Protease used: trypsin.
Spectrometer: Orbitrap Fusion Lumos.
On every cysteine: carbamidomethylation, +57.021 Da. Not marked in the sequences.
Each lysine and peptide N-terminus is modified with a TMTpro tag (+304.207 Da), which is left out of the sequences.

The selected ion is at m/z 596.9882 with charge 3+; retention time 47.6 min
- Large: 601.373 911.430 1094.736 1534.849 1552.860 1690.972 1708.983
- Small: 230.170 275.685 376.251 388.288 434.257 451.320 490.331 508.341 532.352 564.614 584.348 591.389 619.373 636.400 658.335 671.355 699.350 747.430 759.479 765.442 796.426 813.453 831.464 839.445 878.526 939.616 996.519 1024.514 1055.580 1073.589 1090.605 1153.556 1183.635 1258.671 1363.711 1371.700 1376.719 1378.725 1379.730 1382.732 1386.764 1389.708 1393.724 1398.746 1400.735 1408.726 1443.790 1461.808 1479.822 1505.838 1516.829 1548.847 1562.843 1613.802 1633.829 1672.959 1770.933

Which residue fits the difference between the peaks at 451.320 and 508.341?
Observed difference: 57.021. Matching residue: glycine (G). Residue mass: 57.021.

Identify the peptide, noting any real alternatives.
ARS[Phospho]PDIEQGK (99%)

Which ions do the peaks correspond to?
451.320 [y1] | 508.341 [y2] | 636.400 [y3] | 765.442 [y4] | 878.526 [y5] | 1090.605 [y7] | 376.251 [b1] | 532.352 [b2] | 699.350 [b3] | 911.430 [b5] | 1024.514 [b6] | 1153.556 [b7] | 490.331 [y2-H2O] | 619.373 [y3-NH3] | 747.430 [y4-H2O] | 601.373 [b3-H3PO4] | 813.453 [b5-H3PO4] | 1055.580 [b7-H3PO4] | 1183.635 [b8-H3PO4] | 671.355 [a3] | 996.519 [a6]

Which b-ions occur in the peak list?
b1, b2, b3, b5, b6 and b7.

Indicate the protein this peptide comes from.
Lebercilin (Lca5, Q80ST9), residues 5 to 14.